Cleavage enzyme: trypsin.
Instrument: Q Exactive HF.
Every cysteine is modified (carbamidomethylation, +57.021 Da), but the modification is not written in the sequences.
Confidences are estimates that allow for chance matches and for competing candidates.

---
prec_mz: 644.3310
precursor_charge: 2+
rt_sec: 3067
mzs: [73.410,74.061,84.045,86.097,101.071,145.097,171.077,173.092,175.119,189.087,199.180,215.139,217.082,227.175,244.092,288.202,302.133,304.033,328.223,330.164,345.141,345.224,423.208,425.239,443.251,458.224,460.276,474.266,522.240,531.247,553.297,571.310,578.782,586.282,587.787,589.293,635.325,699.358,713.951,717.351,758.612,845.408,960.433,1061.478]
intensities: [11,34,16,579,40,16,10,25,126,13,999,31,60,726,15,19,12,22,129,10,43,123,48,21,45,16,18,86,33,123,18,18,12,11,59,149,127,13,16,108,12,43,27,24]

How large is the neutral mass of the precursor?
1286.647 Da, which is the difference m/z − 1.00728 multiplied by 2.

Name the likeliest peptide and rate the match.
- LLTDQQDEGLR - 0.99

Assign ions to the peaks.
m/z 175.119: y(1)
m/z 288.202: y(2)
m/z 345.224: y(3)
m/z 474.266: y(4)
m/z 589.293: y(5)
m/z 717.351: y(6)
m/z 845.408: y(7)
m/z 423.208: y(7) 2+
m/z 960.433: y(8)
m/z 1061.478: y(9)
m/z 531.247: y(9) 2+
m/z 587.787: y(10) 2+
m/z 227.175: b(2)
m/z 328.223: b(3)
m/z 443.251: b(4)
m/z 571.310: b(5)
m/z 522.240: y(9)-H2O 2+
m/z 578.782: y(10)-H2O 2+
m/z 425.239: b(4)-H2O
m/z 553.297: b(5)-H2O
m/z 199.180: a(2)
m/z 635.325: parent-H2O 2+
m/z 189.087: internal-TD-CO
m/z 215.139: internal-LT
m/z 217.082: internal-TD
m/z 244.092: internal-DQ
m/z 330.164: internal-LTD
m/z 345.141: internal-TDQ
m/z 458.224: internal-LTDQ
m/z 74.061: imm. T
m/z 84.045: imm. E-H2O
m/z 86.097: imm. L/I
m/z 101.071: imm. Q

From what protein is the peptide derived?
Calnexin (CNE1, J9VLH0), residues 136 to 146.